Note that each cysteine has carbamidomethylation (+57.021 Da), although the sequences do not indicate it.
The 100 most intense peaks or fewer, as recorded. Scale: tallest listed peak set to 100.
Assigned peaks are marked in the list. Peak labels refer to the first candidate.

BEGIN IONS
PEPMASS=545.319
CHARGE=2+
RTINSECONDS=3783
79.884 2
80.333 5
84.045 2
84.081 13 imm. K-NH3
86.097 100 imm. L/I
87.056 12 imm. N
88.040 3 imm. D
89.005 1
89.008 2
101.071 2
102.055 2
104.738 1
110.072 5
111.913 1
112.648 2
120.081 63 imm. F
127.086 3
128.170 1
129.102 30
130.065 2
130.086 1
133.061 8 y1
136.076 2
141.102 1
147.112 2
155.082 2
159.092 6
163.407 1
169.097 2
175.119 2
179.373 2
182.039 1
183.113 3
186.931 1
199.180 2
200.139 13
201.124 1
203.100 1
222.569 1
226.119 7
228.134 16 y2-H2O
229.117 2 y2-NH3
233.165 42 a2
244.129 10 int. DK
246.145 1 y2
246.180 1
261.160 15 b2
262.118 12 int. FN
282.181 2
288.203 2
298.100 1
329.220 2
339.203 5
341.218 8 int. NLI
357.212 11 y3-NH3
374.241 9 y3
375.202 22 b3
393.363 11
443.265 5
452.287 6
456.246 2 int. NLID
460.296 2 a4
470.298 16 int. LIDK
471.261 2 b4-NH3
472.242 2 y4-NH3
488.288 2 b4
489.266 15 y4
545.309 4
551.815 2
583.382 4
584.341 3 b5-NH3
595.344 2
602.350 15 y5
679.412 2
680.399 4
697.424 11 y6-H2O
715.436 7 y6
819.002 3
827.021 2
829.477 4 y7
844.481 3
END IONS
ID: LFNLIDKLN [0.99]
Mods: none
Formula: C51H84N12O14
Matched intensity: 71%
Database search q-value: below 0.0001
Order not fixed by the main ion series: L1-F2

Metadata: Taxonomy: Schistosoma mansoni. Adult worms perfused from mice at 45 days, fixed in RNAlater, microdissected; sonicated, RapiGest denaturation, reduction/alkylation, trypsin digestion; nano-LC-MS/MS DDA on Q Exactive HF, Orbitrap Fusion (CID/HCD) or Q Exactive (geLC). Experimental condition: material: esophageal fragment; time: adult, 45 days after mouse infection. The proteins had been digested by trypsin.